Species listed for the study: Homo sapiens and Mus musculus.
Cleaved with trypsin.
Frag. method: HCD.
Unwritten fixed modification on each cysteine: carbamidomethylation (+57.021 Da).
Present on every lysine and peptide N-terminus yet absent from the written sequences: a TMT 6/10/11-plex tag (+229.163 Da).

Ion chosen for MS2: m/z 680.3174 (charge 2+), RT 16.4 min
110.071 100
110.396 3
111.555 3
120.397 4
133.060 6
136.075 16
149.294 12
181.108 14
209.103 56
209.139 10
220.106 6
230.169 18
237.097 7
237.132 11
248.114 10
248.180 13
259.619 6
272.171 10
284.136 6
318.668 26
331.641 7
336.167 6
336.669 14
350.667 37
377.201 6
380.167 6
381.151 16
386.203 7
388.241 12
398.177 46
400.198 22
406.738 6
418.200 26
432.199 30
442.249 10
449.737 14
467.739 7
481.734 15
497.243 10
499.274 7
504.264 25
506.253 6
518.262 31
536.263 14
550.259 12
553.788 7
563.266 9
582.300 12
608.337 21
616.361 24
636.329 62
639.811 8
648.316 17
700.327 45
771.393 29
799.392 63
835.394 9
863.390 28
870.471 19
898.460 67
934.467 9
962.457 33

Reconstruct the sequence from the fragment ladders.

A precursor at m/z 680.3174 with charge 2+ means a neutral mass of 1358.620 Da.

Start at 19.018 (water plus a proton) and follow the y series from the C-terminus:
y1 133.060: +114.042 = N
y(n) 398.177: +265.117 = perhaps H + Q (order unknown)
y(n) 497.243: +99.066 = V
Delta mass, final y ion to intact peptide (MH+): 862.38 = residues left unassigned

b series, reading in from the N-terminus, initial value a proton (1.007):
b1 377.201: +376.194 = M(+15.99) with the terminal +229.16
b2 506.253: +129.052 = E
b3 563.266: +57.013 = G
b4 700.327: +137.061 = H
b5 863.390: +163.063 = Y
b6 962.457: +99.067 = V

Sequence with mass gaps: M[Oxidation]EGHYV[265.117 Da]N.

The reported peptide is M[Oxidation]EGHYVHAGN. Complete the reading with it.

265.117 Da is HAG, whose residues add up to 265.117.
Whole peptide: calculated 1358.624 Da, measured 1358.620.

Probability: 0.99
Labelled peaks: 110.071 immonium H; 133.060 y1; 136.075 immonium Y; 230.169 cleaved tag; 377.201 b1; 380.167 y4-H2O; 381.151 y4-NH3; 398.177 y4; 400.198 HYV internal; 432.199 b5^2+; 442.249 b2-CH4SO; 481.734 b6^2+; 497.243 y5; 499.274 b3-CH4SO; 506.253 b2; 550.259 b7^2+; 563.266 b3; 636.329 b4-CH4SO; 648.316 parent-CH4SO^2+; 700.327 b4; 799.392 b5-CH4SO; 835.394 a5; 863.390 b5; 898.460 b6-CH4SO; 934.467 a6; 962.457 b6